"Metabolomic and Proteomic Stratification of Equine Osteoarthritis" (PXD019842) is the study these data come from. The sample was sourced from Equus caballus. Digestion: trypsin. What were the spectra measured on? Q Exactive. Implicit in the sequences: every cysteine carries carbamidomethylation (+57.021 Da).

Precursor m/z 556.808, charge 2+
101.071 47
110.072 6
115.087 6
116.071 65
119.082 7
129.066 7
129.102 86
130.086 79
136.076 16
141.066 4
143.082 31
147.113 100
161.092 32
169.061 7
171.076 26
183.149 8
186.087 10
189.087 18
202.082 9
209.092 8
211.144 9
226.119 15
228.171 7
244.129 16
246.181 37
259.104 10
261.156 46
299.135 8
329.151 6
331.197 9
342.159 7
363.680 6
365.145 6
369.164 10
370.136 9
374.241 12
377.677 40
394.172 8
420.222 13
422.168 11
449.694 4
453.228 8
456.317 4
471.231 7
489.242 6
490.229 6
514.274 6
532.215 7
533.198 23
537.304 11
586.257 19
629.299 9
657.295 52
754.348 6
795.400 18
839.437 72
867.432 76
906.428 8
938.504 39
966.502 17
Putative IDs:
  GQERDAPIVK, probability 99%
PTMs: none | Explained intensity: 58% | Bond coverage: 7 of 9 | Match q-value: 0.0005 | Protein: Fibronectin (FN1, Q28377) | Taxon: Equus caballus | Measured neutral mass: 1111.601 Da | Termini: one end was not made by the enzyme | Stretches of unproven order: G1-Q2, E3-R4
Interpreted peaks: immonium Q = 101.071, y1-18 = 129.102, y1-17 = 130.086, y1 = 147.113, b2-17 = 169.061, b2 = 186.087, y2-18 = 228.171, y2 = 246.181, b6^2 = 329.151, b7-17^2 = 369.164, b7^2 = 377.677, y4 = 456.317, b4 = 471.231, b5 = 586.257, a6 = 629.299, b6 = 657.295, b7 = 754.348, a8 = 839.437, b8 = 867.432, a9 = 938.504, b9 = 966.502